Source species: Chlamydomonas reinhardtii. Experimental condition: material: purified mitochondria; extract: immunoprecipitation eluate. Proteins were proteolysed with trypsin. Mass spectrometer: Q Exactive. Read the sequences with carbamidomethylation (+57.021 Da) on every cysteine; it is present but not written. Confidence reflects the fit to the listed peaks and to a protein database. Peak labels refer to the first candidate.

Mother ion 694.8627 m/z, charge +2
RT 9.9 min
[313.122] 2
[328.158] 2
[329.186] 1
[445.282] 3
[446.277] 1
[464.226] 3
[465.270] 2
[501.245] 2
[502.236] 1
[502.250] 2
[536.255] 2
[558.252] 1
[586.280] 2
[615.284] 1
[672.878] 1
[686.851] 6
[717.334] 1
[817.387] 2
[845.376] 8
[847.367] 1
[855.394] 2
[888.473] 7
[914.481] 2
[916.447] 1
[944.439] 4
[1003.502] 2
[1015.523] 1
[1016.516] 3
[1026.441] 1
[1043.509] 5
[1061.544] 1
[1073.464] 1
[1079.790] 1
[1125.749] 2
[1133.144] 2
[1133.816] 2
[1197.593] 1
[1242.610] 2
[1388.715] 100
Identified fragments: {"y4": 445.282, "y9": 888.473, "y10 +D": 1003.502, "y10^2": 502.250, "b4": 501.245, "b5 +G": 558.252, "b6 +G": 615.284, "b8 +TE": 845.376, "b9 +V": 944.439, "b10 +V": 1043.509, "b11^2 +Q": 586.280, "b12 +A": 1242.610, "y3-17": 329.186, "a9": 916.447, "prec": 1388.715}
Possible sequences: {"RTQDGGTEVVQAK": "99%"}
Mods: none
Elemental formula: C56H97N19O22
Precursor error: +3.8 ppm
Intensity explained: 76%
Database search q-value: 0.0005
Order taken from the database: R1-Q3, T7-E8